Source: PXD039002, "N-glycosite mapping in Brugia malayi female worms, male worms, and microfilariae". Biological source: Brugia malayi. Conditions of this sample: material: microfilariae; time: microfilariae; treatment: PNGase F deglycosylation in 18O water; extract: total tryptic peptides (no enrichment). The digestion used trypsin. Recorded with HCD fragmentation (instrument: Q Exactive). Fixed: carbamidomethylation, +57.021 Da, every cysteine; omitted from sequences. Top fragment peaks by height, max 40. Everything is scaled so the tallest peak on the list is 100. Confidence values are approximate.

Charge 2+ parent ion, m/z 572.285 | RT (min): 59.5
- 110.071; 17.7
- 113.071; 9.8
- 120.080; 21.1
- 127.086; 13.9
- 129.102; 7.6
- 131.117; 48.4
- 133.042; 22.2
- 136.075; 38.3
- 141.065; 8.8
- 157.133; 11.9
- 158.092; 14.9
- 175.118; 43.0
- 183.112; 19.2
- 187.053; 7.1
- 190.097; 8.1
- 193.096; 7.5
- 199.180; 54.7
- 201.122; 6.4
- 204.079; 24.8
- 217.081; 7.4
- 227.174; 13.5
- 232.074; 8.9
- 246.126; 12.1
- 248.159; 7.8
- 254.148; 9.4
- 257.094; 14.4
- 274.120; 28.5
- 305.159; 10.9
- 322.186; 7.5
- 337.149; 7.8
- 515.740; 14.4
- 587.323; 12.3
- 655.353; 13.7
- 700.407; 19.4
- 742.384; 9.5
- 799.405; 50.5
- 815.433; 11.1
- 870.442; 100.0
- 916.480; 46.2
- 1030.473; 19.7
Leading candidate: ICAGSGYLFR
P(correct): 99%
Mods: only the fixed ones | Formula: C51H78N14O14S | Matched intensity: 54% | Cleavages seen: 7 of 9 | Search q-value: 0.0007 | From protein: Bm8924 (Bm8924, A0A7I4NNF9) | Protein positions: 174-183 | Species: Brugia malayi | Neutral mass: 1142.555 Da | Stretches of unproven order: G6-L8
Explained peaks: imm(F) (120.08), imm(C(cam)) (133.04), imm(Y) (136.08), y1-NH3 (158.09), y1 (175.12), internal CA-CO (204.08), internal CA (232.07), a2 (246.13), b2 (274.12), y2-NH3 (305.16), y2 (322.19), y9^2 (515.74), y5 (655.35), y6 (742.38), y7 (799.41), y8 (870.44), y9 (1030.47)